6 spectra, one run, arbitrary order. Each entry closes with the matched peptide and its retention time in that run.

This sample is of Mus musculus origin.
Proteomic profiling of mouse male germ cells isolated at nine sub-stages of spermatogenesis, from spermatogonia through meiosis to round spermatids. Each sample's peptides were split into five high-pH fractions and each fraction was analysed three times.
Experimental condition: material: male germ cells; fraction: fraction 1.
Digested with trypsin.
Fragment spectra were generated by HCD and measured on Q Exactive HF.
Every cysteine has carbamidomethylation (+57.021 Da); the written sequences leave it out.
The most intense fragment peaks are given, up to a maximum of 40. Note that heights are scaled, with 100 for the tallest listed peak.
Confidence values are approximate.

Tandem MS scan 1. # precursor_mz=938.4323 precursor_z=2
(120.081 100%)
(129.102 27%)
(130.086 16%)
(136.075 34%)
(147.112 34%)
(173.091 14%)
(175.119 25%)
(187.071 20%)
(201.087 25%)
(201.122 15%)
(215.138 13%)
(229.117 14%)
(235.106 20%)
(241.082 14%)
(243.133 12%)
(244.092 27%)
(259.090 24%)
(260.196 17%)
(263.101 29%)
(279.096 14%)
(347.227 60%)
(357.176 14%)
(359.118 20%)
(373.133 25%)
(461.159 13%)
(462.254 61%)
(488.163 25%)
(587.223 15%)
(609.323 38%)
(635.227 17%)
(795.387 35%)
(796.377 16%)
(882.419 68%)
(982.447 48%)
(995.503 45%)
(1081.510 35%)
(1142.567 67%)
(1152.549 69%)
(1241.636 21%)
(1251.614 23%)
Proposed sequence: FDGGEEVFLSGEFN[+0.9840]SLK
Match probability: 99%
Interpreted peaks:
  147.112 y1 +K
  260.196 y2 +L
  347.227 y3 +S
  462.254 y4 +N[+0.9840]
  609.323 y5 +F
  795.387 y7 +GE
  882.419 y8 +S
  995.503 y9 +L
  1142.567 y10 +F
  1241.636 y11 +V
  263.101 b2 +FD
  635.227 b6
  129.102 y1-H2O
  130.086 y1-NH3
  235.106 a2
  187.071 GE internal
  201.122 LS internal
  229.117 EV internal
  241.082 EE-H2O internal
  244.092 GGE internal
  259.090 EE internal
  359.118 DGGE internal
  373.133 GGEE internal
  120.081 F immonium
Elution time: 77.1 minutes

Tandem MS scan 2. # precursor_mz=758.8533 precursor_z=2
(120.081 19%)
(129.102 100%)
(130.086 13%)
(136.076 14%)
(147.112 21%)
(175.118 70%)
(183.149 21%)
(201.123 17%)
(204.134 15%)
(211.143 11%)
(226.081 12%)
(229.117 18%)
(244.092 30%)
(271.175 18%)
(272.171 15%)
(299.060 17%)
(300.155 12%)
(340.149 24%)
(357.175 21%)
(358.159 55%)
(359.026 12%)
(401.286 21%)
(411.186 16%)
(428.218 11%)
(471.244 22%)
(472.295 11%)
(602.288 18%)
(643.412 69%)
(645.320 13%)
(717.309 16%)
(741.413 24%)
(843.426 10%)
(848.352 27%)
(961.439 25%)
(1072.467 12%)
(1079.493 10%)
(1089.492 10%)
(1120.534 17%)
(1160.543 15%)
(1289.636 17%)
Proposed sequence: QDLAQLMN[+0.9840]SSGSHK
Match probability: 98%
Interpreted peaks:
  147.112 y1 +K
  602.288 y6
  717.309 y7 +N[+0.9840]
  848.352 y8 +M
  961.439 y9 +L
  1160.543 y11 +AQ
  244.092 b2 +QD
  357.175 b3 +L
  428.218 b4 +A
  1089.492 b10
  129.102 y1-H2O
  130.086 y1-NH3
  226.081 b2-H2O
  340.149 b3-NH3
  411.186 b4-NH3
  1072.467 b10-NH3
  300.155 DLA internal
Elution time: 44.4 minutes

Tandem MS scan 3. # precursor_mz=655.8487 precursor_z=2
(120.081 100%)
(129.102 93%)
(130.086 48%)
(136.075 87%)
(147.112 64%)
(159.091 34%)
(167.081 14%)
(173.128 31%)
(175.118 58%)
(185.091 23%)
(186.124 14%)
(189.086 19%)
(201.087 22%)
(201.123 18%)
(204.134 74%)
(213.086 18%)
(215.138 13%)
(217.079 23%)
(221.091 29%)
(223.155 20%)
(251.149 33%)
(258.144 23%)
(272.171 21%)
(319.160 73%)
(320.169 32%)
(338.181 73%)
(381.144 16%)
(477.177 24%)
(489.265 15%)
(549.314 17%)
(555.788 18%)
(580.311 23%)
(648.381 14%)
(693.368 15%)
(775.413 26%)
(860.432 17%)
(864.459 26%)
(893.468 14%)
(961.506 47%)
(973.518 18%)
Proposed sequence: SLHLELEAVN[+0.9840]GK
Match probability: 99%
Interpreted peaks:
  147.112 y1 +K
  204.134 y2 +G
  319.160 y3 +N[+0.9840]
  489.265 y5 +AV
  860.432 y8 +ELE
  973.518 y9 +L
  555.788 y10^2 +H
  201.123 b2 +SL
  338.181 b3 +H
  580.311 b5 +LE
  893.468 b8 +LEA
  129.102 y1-H2O
  130.086 y1-NH3
  186.124 y2-H2O
  320.169 b3-H2O
  173.128 a2
Elution time: 49.9 minutes

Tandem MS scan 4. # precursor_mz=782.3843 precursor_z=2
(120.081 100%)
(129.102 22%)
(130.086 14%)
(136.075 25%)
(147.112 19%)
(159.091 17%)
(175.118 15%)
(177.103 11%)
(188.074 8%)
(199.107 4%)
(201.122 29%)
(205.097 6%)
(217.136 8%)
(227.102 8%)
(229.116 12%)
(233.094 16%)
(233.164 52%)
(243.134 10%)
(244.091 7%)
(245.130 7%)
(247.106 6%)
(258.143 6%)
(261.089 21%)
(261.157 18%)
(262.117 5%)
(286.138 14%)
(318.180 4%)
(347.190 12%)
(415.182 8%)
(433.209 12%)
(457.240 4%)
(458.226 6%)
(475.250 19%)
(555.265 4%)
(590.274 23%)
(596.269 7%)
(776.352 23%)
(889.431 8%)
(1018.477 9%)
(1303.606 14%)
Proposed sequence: FLGDIEIWN[+0.9840]QAEK
Match probability: 99%
Interpreted peaks:
  147.112 y1 +K
  347.190 y3 +AE
  475.250 y4 +Q
  590.274 y5 +N[+0.9840]
  776.352 y6 +W
  889.431 y7 +I
  1018.477 y8 +E
  1303.606 y11 +GDI
  261.157 b2 +FL
  318.180 b3 +G
  433.209 b4 +D
  129.102 y1-H2O
  130.086 y1-NH3
  258.143 y2-H2O
  457.240 y4-H2O
  458.226 y4-NH3
  233.164 a2
  201.122 DI-CO internal
  229.116 DI internal
  243.134 IE internal
  244.091 N[+0.9840]Q internal
  286.138 LGD internal
  415.182 GDIE internal
  120.081 F immonium
  159.091 W immonium
Elution time: 76.9 minutes

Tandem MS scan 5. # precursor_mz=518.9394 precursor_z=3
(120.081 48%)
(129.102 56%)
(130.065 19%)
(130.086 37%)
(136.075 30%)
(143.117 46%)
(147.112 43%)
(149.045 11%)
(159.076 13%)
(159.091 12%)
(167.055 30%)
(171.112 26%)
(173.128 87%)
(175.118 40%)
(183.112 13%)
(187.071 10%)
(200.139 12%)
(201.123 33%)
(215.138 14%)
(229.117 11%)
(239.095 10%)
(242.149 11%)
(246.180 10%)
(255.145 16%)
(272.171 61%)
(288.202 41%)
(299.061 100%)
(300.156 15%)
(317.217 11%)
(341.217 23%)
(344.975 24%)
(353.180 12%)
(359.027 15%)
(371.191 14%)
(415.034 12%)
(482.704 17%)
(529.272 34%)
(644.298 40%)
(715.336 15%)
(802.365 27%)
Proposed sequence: AVELQVLSAN[+0.9840]GAEPR
Match probability: 99%
Interpreted peaks:
  175.118 y1 +R
  272.171 y2 +P
  529.272 y5 +GAE
  644.298 y6 +N[+0.9840]
  715.336 y7 +A
  802.365 y8 +S
  171.112 b2 +AV
  300.156 b3 +E
  255.145 y2-NH3
  143.117 a2
  341.217 LQV internal
  353.180 ELQ-H2O internal
  371.191 ELQ internal
Elution time: 55.2 minutes

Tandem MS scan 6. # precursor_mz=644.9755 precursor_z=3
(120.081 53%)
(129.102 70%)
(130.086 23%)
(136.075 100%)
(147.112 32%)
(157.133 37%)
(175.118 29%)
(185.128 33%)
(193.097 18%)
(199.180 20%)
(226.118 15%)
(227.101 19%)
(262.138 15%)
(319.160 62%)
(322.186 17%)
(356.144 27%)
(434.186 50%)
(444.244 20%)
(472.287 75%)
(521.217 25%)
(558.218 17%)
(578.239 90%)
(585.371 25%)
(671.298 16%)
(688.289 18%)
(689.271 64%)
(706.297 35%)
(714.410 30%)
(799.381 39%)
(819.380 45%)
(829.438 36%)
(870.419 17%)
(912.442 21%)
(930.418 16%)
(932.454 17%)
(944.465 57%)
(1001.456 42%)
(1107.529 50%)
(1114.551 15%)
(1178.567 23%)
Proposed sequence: SDKLPEEMALLQGSN[+0.9840]GDK
Match probability: 99%
Interpreted peaks:
  147.112 y1 +K
  262.138 y2 +D
  319.160 y3 +G
  434.186 y4 +N[+0.9840]
  521.217 y5 +S
  578.239 y6 +G
  706.297 y7 +Q
  819.380 y8 +L
  932.454 y9 +L
  444.244 b4
  799.381 b7 +PEE
  930.418 b8 +M
  1001.456 b9 +A
  1114.551 b10 +L
  129.102 y1-H2O
  130.086 y1-NH3
  688.289 y7-H2O
  689.271 y7-NH3
  157.133 AL-CO internal
  185.128 AL internal
  227.101 PE internal
  356.144 PEE internal
  558.218 PEEMA internal
Elution time: 59.3 minutes